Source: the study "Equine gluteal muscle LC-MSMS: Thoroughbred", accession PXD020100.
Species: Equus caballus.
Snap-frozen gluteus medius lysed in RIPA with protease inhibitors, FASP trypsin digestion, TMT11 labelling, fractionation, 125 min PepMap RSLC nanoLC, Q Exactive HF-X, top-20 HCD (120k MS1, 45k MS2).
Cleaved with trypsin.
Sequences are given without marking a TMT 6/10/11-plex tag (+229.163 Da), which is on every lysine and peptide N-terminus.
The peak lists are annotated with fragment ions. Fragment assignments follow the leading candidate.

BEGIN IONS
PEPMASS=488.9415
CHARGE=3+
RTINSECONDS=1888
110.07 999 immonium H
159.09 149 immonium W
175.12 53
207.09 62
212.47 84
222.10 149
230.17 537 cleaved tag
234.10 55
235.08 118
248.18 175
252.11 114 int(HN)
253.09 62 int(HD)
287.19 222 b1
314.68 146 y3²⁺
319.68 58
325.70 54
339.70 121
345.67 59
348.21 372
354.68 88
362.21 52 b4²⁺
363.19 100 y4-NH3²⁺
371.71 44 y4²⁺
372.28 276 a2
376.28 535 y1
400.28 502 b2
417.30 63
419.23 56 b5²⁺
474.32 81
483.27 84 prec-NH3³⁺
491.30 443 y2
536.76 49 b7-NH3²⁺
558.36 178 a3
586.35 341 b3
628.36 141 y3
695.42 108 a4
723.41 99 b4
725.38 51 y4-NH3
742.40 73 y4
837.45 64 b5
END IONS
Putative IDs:
1. GIWHNHDK | confident
Modifications: only the fixed ones | Theoretical neutral mass: 1463.8039 Da | Matched intensity: 77% | Bond coverage: 7 of 7 | Protein: Creatine kinase S-type, mitochondrial (CKMT2, F6X8T2) | Measured neutral mass: 1463.803 Da | Residues the ladder does not order: none